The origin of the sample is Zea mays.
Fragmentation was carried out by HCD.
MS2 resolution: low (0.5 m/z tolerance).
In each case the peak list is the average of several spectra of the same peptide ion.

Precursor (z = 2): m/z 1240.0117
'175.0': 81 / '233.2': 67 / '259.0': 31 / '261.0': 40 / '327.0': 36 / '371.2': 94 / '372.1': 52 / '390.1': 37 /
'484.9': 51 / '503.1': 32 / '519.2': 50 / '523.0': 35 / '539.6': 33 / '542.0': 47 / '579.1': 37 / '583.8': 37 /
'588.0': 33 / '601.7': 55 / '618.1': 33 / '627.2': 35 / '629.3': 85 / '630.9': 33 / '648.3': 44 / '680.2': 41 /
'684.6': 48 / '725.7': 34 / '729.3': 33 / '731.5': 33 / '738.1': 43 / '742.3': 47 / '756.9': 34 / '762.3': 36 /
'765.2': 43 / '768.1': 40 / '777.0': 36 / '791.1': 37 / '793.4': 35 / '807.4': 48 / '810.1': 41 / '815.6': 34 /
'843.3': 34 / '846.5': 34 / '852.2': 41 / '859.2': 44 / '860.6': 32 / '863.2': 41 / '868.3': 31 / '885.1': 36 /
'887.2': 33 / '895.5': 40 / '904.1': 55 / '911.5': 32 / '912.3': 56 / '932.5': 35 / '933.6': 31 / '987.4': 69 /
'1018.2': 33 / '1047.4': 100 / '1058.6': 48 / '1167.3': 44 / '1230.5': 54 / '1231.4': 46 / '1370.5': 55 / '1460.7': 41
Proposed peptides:
1. M(ox)IEEENEQTENEQDDSGNPVR, 0.99
Theoretical neutral mass: 2478.0089 Da | Matched intensity: 26% | Order not fixed by the main ion series: M1-I2, E7-Q8, T9-E10, N11-E12, S16-N18, P19-V20
Assigned peaks: 175.0 [y(1)+], 371.2 [y(3)+], 629.3 [y(6)+], 859.2 [y(8)+], 987.4 [y(9)+], 1230.5 [y(11)+], 1460.7 [y(13)+], 261.0 [b(2)+], 390.1 [b(3)+], 519.2 [b(4)+], 648.3 [b(5)+], 762.3 [b(6)+], 233.2 [a(2)+]